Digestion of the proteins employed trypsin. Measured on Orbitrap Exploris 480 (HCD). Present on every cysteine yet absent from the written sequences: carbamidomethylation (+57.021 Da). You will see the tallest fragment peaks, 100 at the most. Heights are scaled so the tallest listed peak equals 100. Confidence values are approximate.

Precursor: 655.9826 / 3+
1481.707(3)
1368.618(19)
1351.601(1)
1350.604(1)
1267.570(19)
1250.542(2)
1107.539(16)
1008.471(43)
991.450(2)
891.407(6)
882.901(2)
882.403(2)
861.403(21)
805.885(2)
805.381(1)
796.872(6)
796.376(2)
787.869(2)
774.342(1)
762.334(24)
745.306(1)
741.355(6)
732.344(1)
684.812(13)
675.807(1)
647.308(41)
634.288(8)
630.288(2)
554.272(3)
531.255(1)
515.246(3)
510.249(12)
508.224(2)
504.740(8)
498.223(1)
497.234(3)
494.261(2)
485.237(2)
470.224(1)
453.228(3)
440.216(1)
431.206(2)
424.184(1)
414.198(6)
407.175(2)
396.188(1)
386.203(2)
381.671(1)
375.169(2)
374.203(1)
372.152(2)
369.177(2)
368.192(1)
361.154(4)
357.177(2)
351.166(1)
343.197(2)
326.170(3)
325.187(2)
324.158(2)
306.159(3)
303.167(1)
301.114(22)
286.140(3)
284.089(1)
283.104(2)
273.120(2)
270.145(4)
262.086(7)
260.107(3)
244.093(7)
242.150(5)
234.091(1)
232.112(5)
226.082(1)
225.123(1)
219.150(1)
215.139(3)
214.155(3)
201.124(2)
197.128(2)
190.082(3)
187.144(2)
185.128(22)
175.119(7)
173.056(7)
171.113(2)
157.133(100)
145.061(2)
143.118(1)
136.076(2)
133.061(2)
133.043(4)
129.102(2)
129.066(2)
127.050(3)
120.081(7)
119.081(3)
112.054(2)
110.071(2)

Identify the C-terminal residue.
Arginine, R.

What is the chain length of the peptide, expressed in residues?
Its length is 17 residues.

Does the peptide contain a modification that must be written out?
The answer is no.

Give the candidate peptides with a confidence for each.
AIGDQLTCVFVDHGFMR, 0.99

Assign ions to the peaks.
110.071 -> H immonium, 120.081 -> F immonium, 133.043 -> C(cam) immonium, 143.118 -> internal-IG-CO, 145.061 -> internal-GD-CO, 157.133 -> a2, 171.113 -> internal-IG, 173.056 -> internal-GD, 175.119 -> y1, 185.128 -> b2, 187.144 -> internal-LT-CO, 197.128 -> internal-LT-H2O, 214.155 -> a3, 215.139 -> internal-LT, 232.112 -> internal-CV-CO, 234.091 -> internal-TC-CO, 242.150 -> b3, 244.093 -> internal-DQ, 260.107 -> internal-CV, 262.086 -> internal-TC, 286.140 -> internal-IGD, 301.114 -> internal-GDQ, 306.159 -> y2, 324.158 -> y5(2+), 325.187 -> internal-QLT-H2O, 343.197 -> internal-QLT, 357.177 -> b4, 361.154 -> internal-TCV, 375.169 -> internal-LTC, 381.671 -> y6(2+), 407.175 -> internal-CVF, 414.198 -> internal-IGDQ, 431.206 -> y7(2+), 453.228 -> y3, 485.237 -> b5, 504.740 -> y8(2+), 508.224 -> internal-TCVF, 510.249 -> y4, 554.272 -> y9(2+), 634.288 -> y10(2+), 647.308 -> y5, 675.807 -> y11-H2O(2+), 684.812 -> y11(2+), 732.344 -> y12-H2O(2+), 741.355 -> y12(2+), 745.306 -> y6-NH3, 762.334 -> y6, 796.376 -> y13-H2O(2+), 796.872 -> y13-NH3(2+), 805.381 -> y13(2+), 805.885 -> y13(2+)+i, 861.403 -> y7, 882.403 -> y15-H2O(2+), 882.901 -> y15-NH3(2+), 891.407 -> y15(2+), 991.450 -> y8-NH3, 1008.471 -> y8, 1107.539 -> y9, 1250.542 -> y10-NH3, 1267.570 -> y10, 1350.604 -> y11-H2O, 1351.601 -> y11-NH3, 1368.618 -> y11, 1481.707 -> y12

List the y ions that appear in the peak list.
y1, y2, y3, y4, y5, y6, y7, y8, y9, y10, y11, y12, y13 and y15.